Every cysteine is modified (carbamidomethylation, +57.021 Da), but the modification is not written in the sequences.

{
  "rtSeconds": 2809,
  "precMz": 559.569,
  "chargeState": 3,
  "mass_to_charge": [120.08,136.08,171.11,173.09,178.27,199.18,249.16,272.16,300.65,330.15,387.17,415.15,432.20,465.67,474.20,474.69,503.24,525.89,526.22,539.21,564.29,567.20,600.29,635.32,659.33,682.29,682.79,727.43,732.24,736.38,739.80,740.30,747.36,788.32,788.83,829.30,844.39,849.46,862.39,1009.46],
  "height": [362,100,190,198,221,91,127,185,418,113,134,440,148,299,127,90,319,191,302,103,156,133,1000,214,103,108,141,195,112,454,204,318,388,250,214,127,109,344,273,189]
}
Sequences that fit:
  TPDCGHFDFPACPR | high
Modifications: only the fixed ones; Calculated mass: 1675.6871 Da; Explained intensity: 58%; Backbone bonds with an ion: 9 of 13; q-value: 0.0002; Source protein: Serine protease inhibitor Kazal-type 2 (Spink2, Q8BMY7); Stretches of unproven order: C4-H6, C12-R14
Assignments: 432.20 [y3]; 503.24 [y4]; 600.29 [y5]; 300.65 [y5^2+]; 747.36 [y6]; 862.39 [y7]; 1009.46 [y8]; 682.29 [y11^2+]; 739.80 [y12^2+]; 788.32 [y13^2+]; 525.89 [y13^3+]; 465.67 [b8^2+]; 539.21 [b9^2+]; 171.11 [a2]; 567.20 [PDCGH internal]; 120.08 [F immonium]; 526.22 [y13^3+ isotope]; 682.79 [y11^2+ isotope]; 740.30 [y12^2+ isotope]

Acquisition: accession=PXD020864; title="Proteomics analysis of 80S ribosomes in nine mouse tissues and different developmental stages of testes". The sample derives from Mus musculus. The sample: material: testis; time: adult; extract: 80S ribosome (monosome) proteins. The protease used was trypsin. The mass spectrometer used was Orbitrap Fusion Lumos, with HCD as the fragmentation method.